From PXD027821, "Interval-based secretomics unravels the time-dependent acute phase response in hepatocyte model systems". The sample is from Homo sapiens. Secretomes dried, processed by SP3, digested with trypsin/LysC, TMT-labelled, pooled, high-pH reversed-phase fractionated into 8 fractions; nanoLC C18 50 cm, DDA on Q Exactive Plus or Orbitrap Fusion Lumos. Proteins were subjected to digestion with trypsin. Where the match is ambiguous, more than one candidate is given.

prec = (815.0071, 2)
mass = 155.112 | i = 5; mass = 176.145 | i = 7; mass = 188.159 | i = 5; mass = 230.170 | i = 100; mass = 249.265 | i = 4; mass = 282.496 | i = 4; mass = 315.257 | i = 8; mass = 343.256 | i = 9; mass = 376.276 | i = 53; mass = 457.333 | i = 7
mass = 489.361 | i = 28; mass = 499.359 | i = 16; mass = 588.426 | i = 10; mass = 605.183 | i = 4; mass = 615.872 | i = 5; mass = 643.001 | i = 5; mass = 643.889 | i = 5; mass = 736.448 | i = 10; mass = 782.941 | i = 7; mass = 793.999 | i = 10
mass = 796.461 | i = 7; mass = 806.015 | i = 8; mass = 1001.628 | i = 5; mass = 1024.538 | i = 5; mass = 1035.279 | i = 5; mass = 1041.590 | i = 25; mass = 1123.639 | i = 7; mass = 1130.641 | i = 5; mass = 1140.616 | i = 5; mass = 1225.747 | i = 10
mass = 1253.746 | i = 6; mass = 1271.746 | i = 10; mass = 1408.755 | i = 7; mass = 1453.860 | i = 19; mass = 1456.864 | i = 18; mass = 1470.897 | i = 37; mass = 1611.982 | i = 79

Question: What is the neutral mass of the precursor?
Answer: In daltons, 1628.000, from (m/z − 1.00728) × 2.

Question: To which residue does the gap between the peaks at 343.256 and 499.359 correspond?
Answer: Delta = 156.103; match: arginine (R) (residue mass 156.101).

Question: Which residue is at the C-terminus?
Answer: Residue: lysine (K).

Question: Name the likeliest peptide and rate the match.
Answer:
1. (tmt)-IREGQVEVLK(tmt) [0.99]

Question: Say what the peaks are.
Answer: 230.170 = cleaved tag; 315.257 = a1; 343.256 = b1; 376.276 = y1; 489.361 = y2; 499.359 = b2; 588.426 = y3; 643.889 = y9++; 796.461 = b5-NH3; 806.015 = parent-H2O++; 1001.628 = y7; 1041.590 = b7; 1123.639 = b8-NH3; 1225.747 = a9; 1253.746 = b9

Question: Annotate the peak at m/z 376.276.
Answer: Peak at m/z 376.276, assigned y1: the last residue (K), charge 1+.

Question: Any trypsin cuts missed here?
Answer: 1, after R2.

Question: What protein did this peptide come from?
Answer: Caveolae-associated protein 1 (CAVIN1, Q6NZI2), residues 328 to 337.